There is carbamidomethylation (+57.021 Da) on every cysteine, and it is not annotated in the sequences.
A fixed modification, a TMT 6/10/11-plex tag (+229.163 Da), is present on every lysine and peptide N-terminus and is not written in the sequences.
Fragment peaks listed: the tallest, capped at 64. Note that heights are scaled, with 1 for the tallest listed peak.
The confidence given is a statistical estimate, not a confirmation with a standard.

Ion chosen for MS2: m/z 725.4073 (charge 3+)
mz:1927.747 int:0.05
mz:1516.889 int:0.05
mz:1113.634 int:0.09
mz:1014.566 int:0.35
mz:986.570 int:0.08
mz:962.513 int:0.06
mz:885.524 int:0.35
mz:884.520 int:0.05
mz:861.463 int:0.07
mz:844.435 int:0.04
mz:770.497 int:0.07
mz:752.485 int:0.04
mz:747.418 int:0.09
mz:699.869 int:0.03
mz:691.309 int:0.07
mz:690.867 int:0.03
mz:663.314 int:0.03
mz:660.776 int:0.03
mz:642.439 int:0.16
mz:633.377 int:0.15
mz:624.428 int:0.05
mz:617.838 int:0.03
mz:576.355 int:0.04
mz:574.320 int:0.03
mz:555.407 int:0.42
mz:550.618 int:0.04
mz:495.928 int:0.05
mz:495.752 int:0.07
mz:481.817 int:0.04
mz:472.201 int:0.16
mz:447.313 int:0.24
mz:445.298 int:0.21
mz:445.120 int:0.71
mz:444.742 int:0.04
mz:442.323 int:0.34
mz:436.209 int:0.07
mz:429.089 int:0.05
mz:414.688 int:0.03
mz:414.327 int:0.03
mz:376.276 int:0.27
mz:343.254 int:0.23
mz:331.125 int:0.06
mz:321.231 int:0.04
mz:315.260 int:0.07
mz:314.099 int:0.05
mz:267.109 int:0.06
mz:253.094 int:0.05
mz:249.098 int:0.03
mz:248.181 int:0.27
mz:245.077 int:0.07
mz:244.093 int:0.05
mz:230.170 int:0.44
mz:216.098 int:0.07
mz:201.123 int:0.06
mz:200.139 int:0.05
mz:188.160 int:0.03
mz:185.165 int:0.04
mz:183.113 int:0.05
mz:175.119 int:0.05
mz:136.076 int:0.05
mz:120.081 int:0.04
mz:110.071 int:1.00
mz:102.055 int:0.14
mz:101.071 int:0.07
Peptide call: IVISQDEVVTNNGEAK
Match probability: 99%
Other candidates: none
Mods: only the fixed ones
Elemental formula: C88[13C]8H162N22[15N]2O32
Monoisotopic mass: 2173.1996 Da
Share of listed intensity explained: 52%
Bond coverage: 15 of 15
Protein match: Mucin-6 (MUC6, Q6W4X9)
Location: 463-478
Order not shown by the fragments: none
Annotation: 376.276 (y1 +K), 447.313 (y2 +A), 576.355 (y3 +E), 633.377 (y4 +G), 747.418 (y5 +N), 861.463 (y6 +N), 962.513 (y7 +T), 343.254 (b1 +I), 442.323 (b2 +V), 555.407 (b3 +I), 642.439 (b4 +S), 770.497 (b5 +Q), 885.524 (b6 +D), 1014.566 (b7 +E), 1113.634 (b8 +V), 844.435 (y6-NH3), 624.428 (b4-H2O), 752.485 (b5-H2O), 315.260 (a1), 414.327 (a2), 986.570 (a7), 331.125 (internal-SQD), 472.201 (internal-QDEV), 101.071 (imm. Q), 102.055 (imm. E), 230.170 (intact tag)

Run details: The sample was obtained from Homo sapiens. Conditions of this sample: material: seminal plasma. Proteolysis was carried out with trypsin. Instrument used: LTQ Orbitrap Velos. Fragmentation used: HCD.